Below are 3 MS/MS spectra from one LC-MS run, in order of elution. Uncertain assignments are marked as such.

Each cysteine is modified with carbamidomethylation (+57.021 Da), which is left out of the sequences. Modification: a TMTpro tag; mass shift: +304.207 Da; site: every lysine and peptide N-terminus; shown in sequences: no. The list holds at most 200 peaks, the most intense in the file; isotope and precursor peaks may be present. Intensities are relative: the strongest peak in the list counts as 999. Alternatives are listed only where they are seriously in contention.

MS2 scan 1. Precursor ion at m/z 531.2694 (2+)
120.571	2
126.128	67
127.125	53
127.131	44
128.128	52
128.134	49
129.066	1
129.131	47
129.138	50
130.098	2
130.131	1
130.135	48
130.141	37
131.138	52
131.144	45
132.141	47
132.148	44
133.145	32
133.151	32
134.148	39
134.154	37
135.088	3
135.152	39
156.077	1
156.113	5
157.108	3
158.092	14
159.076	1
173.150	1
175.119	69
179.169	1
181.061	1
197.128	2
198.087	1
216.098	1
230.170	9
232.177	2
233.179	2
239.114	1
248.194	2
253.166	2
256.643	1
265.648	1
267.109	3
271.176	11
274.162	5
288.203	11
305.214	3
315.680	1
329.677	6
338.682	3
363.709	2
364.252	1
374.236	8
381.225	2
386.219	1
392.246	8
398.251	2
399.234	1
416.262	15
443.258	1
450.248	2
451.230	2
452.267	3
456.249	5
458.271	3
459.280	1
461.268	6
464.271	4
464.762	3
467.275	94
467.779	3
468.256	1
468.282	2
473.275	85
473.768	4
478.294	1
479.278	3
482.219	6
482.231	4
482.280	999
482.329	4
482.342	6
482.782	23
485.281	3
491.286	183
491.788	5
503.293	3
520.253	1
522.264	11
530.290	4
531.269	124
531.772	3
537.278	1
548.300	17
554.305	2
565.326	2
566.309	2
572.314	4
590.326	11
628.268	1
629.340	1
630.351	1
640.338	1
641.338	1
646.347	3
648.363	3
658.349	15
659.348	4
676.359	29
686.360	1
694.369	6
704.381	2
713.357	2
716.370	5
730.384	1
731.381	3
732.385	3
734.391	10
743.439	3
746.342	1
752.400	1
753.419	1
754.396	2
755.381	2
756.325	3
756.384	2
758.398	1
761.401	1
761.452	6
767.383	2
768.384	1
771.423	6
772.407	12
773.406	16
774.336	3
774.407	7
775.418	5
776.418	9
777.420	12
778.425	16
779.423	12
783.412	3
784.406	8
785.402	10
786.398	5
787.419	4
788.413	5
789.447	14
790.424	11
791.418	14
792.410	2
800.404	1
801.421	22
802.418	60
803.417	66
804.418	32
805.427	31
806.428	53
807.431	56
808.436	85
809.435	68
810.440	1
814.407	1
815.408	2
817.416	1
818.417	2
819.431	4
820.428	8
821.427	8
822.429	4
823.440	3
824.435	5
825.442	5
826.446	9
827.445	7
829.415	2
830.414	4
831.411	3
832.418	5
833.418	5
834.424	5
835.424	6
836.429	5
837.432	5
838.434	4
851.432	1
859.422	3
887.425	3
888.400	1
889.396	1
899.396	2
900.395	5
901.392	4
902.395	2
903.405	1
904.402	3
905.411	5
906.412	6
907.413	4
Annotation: [(175.119, "y1 +R"), (288.203, "y2 +L"), (416.262, "y4 +GA"), (503.293, "y5 +S"), (590.326, "y6 +S"), (774.336, "b5"), (887.425, "b6 +L"), (157.108, "y1-H2O"), (158.092, "y1-NH3"), (271.176, "y2-NH3"), (398.251, "y4-H2O"), (399.234, "y4-NH3"), (485.281, "y5-H2O"), (572.314, "y6-H2O"), (461.268, "b2-H3PO4"), (548.300, "b3-H3PO4"), (628.268, "b3-H2O"), (676.359, "b5-H3PO4"), (756.325, "b5-H2O"), (789.447, "b6-H3PO4"), (746.342, "a5"), (859.422, "a6"), (482.280, "p-H3PO4++"), (522.264, "p-H2O++"), (531.269, "p++"), (129.066, "int(GA)"), (198.087, "int(SGA-H2O)"), (216.098, "int(SGA)"), (305.214, "intact tag"), (126.128, "reporter ion"), (127.125, "reporter ion"), (127.131, "reporter ion"), (128.128, "reporter ion"), (128.134, "reporter ion"), (129.131, "reporter ion"), (129.138, "reporter ion"), (130.131, "reporter ion"), (130.135, "reporter ion"), (130.141, "reporter ion"), (131.138, "reporter ion"), (131.144, "reporter ion"), (132.141, "reporter ion"), (132.148, "reporter ion"), (133.145, "reporter ion"), (133.151, "reporter ion"), (134.148, "reporter ion"), (134.154, "reporter ion"), (135.152, "reporter ion"), (482.782, "p-H3PO4++ M+1"), (531.772, "p++ M+1")]
Peptide matches:
#1 S(ph)SSGALR (prob. 0.80)
Neutral mass: 1060.524 Da

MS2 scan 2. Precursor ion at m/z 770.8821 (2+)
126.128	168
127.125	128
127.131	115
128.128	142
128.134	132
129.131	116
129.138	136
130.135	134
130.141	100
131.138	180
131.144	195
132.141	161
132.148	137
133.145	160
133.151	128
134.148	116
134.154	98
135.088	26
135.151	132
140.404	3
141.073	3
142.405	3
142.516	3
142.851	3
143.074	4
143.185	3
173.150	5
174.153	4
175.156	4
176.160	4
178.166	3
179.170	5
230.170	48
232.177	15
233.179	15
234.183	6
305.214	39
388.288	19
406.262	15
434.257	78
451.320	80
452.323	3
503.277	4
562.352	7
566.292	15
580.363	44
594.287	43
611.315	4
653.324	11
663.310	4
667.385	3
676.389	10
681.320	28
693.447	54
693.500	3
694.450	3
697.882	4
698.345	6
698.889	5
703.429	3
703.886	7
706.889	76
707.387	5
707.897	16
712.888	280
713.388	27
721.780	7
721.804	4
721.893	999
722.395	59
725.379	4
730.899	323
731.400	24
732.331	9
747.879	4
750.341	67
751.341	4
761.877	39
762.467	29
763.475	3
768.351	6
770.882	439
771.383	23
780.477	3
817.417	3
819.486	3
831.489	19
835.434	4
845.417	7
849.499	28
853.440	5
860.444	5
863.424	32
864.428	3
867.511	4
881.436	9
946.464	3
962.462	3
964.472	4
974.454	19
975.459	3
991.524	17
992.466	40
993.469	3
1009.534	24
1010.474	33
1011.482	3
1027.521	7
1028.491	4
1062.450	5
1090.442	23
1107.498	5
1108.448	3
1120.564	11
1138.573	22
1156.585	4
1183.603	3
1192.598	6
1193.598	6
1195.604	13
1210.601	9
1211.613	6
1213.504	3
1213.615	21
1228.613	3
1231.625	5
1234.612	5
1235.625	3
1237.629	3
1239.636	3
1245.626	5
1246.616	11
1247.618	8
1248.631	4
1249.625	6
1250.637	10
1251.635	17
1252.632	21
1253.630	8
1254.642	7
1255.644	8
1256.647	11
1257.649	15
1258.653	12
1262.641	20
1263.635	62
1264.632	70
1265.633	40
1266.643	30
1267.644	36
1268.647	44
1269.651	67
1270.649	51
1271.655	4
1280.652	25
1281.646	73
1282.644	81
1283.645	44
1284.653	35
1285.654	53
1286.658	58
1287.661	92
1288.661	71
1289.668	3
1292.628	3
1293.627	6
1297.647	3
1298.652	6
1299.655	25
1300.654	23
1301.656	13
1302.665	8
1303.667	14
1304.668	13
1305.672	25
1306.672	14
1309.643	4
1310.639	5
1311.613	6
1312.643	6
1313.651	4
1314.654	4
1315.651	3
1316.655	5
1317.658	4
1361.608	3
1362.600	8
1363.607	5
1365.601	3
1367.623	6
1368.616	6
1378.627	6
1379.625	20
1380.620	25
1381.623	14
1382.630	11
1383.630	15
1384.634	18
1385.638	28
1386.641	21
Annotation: [(451.320, "y1 +K"), (693.447, "y3 +EL"), (860.444, "y4 +S(ph)"), (1107.498, "y6 +CS"), (434.257, "b1 +E"), (594.287, "b2 +C"), (681.320, "b3 +S"), (1090.442, "b6 +S(ph)EL"), (762.467, "y4-H3PO4"), (849.499, "y5-H3PO4"), (1009.534, "y6-H3PO4"), (663.310, "b3-H2O"), (750.341, "b4-H3PO4"), (992.466, "b6-H3PO4"), (406.262, "a1"), (566.292, "a2"), (653.324, "a3"), (1062.450, "a6"), (721.893, "p-H3PO4++"), (761.877, "p-H2O++"), (770.882, "p++"), (305.214, "intact tag"), (126.128, "reporter ion"), (127.125, "reporter ion"), (127.131, "reporter ion"), (128.128, "reporter ion"), (128.134, "reporter ion"), (129.131, "reporter ion"), (129.138, "reporter ion"), (130.135, "reporter ion"), (130.141, "reporter ion"), (131.138, "reporter ion"), (131.144, "reporter ion"), (132.141, "reporter ion"), (132.148, "reporter ion"), (133.145, "reporter ion"), (133.151, "reporter ion"), (134.148, "reporter ion"), (134.154, "reporter ion"), (135.151, "reporter ion"), (452.323, "y1 M+1"), (694.450, "y3 M+1"), (722.395, "p-H3PO4++ M+1"), (751.341, "b4-H3PO4 M+1"), (763.475, "y4-H3PO4 M+1"), (771.383, "p++ M+1"), (993.469, "b6-H3PO4 M+1")]
Peptide matches:
#1 ECSS(ph)ELK (prob. 0.40)
#2 ECSS(ph)LEK (prob. 0.15)
Neutral mass: 1539.750 Da

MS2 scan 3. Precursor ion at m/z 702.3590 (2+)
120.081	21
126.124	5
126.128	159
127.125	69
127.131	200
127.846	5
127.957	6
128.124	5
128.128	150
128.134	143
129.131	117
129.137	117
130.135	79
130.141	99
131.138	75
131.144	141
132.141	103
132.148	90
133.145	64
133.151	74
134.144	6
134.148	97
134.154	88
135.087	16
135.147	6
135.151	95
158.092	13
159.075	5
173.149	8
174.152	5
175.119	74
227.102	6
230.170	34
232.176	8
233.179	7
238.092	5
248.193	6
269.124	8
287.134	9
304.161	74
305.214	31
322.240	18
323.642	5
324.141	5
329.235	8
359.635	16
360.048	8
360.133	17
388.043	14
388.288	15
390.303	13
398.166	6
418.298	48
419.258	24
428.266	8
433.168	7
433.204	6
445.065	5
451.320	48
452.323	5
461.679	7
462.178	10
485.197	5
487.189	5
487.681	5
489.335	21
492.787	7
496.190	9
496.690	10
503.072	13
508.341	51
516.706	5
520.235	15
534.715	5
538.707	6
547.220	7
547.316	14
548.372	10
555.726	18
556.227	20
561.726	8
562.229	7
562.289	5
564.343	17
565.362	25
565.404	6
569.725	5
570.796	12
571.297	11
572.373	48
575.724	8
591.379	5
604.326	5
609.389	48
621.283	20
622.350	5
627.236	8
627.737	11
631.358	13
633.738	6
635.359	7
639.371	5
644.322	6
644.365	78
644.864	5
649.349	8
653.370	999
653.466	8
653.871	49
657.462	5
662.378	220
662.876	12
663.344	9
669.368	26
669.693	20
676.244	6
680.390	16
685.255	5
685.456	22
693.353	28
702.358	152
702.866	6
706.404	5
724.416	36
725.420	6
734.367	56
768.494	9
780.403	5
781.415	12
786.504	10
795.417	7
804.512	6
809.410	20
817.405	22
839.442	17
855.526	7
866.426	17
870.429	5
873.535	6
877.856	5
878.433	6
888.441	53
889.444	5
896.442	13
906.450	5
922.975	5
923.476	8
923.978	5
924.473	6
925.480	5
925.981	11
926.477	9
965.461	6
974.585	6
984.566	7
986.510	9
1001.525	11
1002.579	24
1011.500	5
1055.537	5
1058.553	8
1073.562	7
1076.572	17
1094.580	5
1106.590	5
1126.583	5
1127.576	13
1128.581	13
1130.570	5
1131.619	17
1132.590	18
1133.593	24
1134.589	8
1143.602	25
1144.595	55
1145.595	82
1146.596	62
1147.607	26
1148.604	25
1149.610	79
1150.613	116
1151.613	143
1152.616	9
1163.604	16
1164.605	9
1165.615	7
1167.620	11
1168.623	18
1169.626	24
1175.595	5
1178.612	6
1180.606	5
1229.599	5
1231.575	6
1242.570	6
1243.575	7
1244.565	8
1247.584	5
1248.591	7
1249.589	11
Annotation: [(175.119, "y1 +R"), (304.161, "y2 +E"), (433.204, "y3 +E"), (520.235, "y4 +S"), (621.283, "y5 +T"), (734.367, "y6 +L"), (418.298, "b1 +I"), (489.335, "b2 +A"), (1229.599, "b8"), (158.092, "y1-NH3"), (287.134, "y2-NH3"), (817.405, "y7-H3PO4"), (888.441, "y8-H3PO4"), (485.197, "y8-NH3++"), (572.373, "b3-H3PO4"), (685.456, "b4-H3PO4"), (786.504, "b5-H3PO4"), (873.535, "b6-H3PO4"), (1002.579, "b7-H3PO4"), (1131.619, "b8-H3PO4"), (390.303, "a1"), (653.370, "p-H3PO4++"), (693.353, "p-H2O++"), (702.358, "p++"), (305.214, "intact tag"), (126.124, "reporter ion"), (126.128, "reporter ion"), (127.125, "reporter ion"), (127.131, "reporter ion"), (128.124, "reporter ion"), (128.128, "reporter ion"), (128.134, "reporter ion"), (129.131, "reporter ion"), (129.137, "reporter ion"), (130.135, "reporter ion"), (130.141, "reporter ion"), (131.138, "reporter ion"), (131.144, "reporter ion"), (132.141, "reporter ion"), (132.148, "reporter ion"), (133.145, "reporter ion"), (133.151, "reporter ion"), (134.144, "reporter ion"), (134.148, "reporter ion"), (134.154, "reporter ion"), (135.147, "reporter ion"), (135.151, "reporter ion"), (653.871, "p-H3PO4++ M+1"), (889.444, "y8-H3PO4 M+1")]
Peptide matches:
#1 IAT(ph)LTSEER (prob. 0.98)
Modifications: phosphorylation on T3
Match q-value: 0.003
Source protein: Actin-associated protein FAM107A (FAM107A, O95990)
Protein's organism: Homo sapiens
Neutral mass: 1402.703 Da

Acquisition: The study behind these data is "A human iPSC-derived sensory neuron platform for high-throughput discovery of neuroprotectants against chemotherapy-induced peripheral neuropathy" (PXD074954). Sample source (organism): Homo sapiens. The sample was digested using trypsin. Mass spectrometer: Orbitrap Ascend. Fragmentation method: HCD.